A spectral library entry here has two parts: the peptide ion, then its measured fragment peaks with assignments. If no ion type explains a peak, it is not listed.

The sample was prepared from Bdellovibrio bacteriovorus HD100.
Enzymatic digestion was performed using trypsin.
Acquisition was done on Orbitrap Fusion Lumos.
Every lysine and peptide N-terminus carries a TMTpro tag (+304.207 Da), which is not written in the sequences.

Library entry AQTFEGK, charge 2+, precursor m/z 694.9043
305.213 [43] whole tag
348.256 [26] a1
376.250 [100] b1
451.319 [44] y1
504.309 [73] b2
508.340 [89] y2
605.355 [56] b3
637.383 [65] y3
685.897 [26] p-H2O++
724.433 [19] a4
752.425 [46] b4
784.452 [57] y4
881.467 [73] b5
885.497 [51] y5
938.484 [36] b6
1013.554 [36] y6
Match probability: 99%

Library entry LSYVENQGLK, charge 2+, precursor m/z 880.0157
305.214 [38] whole tag
390.304 [35] a1
418.299 [90] b1
451.320 [100] y1
505.329 [40] b2
564.403 [30] y2
621.425 [73] y3
640.401 [21] a3
650.381 [22] b3-H2O
668.393 [65] b3
749.486 [29] y4
767.464 [73] b4
863.527 [46] y5
871.006 [15] p-H2O++
871.503 [31] p-NH3++
896.504 [40] b5
992.563 [44] y6
1010.545 [24] b6
1091.637 [20] y7
1138.606 [36] b7
1195.633 [30] b8
1254.703 [23] y8
1308.713 [42] b9
1341.736 [31] y9
Match probability: 99%

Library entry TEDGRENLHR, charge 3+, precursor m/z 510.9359
110.071 [7] imm H
175.119 [25] y1
312.177 [5] y2
334.676 [4] y5++
406.262 [4] b1
425.262 [4] y3
432.233 [4] b5++
432.725 [6] y7-NH3++
441.238 [100] y7++
498.752 [6] y8++
505.259 [6] p-NH3+++
535.306 [4] b2
539.303 [3] y4
553.773 [10] b7++
650.332 [33] b3
668.344 [9] y5
678.841 [11] b9++
707.357 [9] b4
864.442 [5] y7-NH3
1108.515 [3] y9-NH3
Match probability: 99%

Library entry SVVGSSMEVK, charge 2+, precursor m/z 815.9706
305.214 [23] whole tag
392.246 [61] b1
451.320 [100] y1
463.318 [25] a2
473.305 [18] b2-H2O
491.314 [66] b2
550.388 [40] y2
562.391 [22] a3
590.383 [90] b3
647.407 [30] b4
679.432 [36] y3
734.435 [24] b5
806.962 [24] p-H2O++
810.476 [25] y4
821.466 [19] b6
897.504 [19] y5
934.495 [14] b7-H2O
952.507 [23] b7
1041.557 [88] y7
1081.548 [58] b8
1140.619 [56] y8
1180.625 [52] b9
1239.693 [18] y9
Match probability: 99%

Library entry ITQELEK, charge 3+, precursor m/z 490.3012
281.679 [11] y2-H2O++
305.214 [34] whole tag
390.303 [16] a1
418.298 [75] b1
451.319 [100] y1
501.334 [39] b2-H2O
519.345 [43] b2
562.351 [25] y2-H2O
580.361 [100] y2
619.404 [8] a3
629.392 [8] b3-H2O
647.403 [62] b3
693.445 [24] y3
748.451 [18] a4
759.419 [8] b4-NH3
776.445 [80] b4
822.490 [7] y4
Match probability: 99%